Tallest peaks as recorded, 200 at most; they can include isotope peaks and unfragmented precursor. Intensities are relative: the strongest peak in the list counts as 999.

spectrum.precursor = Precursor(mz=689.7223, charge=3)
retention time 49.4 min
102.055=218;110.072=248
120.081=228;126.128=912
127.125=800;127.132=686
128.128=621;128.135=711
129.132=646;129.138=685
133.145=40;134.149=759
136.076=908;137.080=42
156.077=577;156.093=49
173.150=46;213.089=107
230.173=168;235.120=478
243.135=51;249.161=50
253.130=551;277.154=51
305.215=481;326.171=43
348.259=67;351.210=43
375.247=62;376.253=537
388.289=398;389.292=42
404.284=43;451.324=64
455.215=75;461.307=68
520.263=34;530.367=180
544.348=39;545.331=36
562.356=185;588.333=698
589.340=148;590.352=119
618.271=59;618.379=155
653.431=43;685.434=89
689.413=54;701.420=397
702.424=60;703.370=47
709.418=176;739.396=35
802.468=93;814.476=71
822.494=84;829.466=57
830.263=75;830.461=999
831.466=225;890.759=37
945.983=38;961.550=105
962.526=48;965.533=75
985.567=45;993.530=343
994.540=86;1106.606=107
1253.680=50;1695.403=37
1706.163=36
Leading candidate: (tmtpro)-APDLEYLFEK(tmtpro)PH
Est. probability: 99%
Lower-ranked matches: nothing close
Modified residues: a TMTpro tag on the N-terminus and a TMTpro tag on K10
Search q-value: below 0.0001
Source protein: Succinate dehydrogenase assembly factor 2, mitochondrial (Sdhaf2, Q8C6I2)
Residues: 153-164
Measured neutral mass: 2066.145 Da
Residues the ladder does not order: P2-D3
Interpreted peaks: imm(E) at 102.055 | imm(H) at 110.072 | imm(F) at 120.081 | reporter ion at 126.128 | reporter ion at 127.125 | reporter ion at 127.132 | reporter ion at 128.128 | reporter ion at 128.135 | reporter ion at 129.132 | reporter ion at 129.138 | reporter ion at 133.145 | reporter ion at 134.149 | imm(Y) at 136.076 | imm(Y) isotope at 137.080 | y1 at 156.077 | PD internal at 213.089 | y2-H2O at 235.120 | LE internal at 243.135 | YL-CO internal at 249.161 | y2 at 253.130 | YL internal at 277.154 | tag ion at 305.215 | PDL internal at 326.171 | a1 at 348.259 | b1 at 376.253 | PDLE internal at 455.215 | K(tmtpro)P internal at 530.367 | EK(tmtpro) internal at 562.356 | b3 at 588.333 | b3 isotope at 589.340 | y3 at 685.434 | b4 at 701.420 | b4 isotope at 702.424 | FEK(tmtpro) internal at 709.418 | a5 at 802.468 | y4 at 814.476 | b5 at 830.461 | b5 isotope at 831.466 | y5 at 961.550 | a6 at 965.533 | b6 at 993.530 | b6 isotope at 994.540 | b7 at 1106.606 | b8 at 1253.680

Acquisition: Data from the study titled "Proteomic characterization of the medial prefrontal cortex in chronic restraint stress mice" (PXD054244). Material from Mus musculus was analysed. The sample: material: medial prefrontal cortex. Proteins were subjected to digestion with trypsin. The experiment used Orbitrap Fusion Lumos as its mass spectrometer.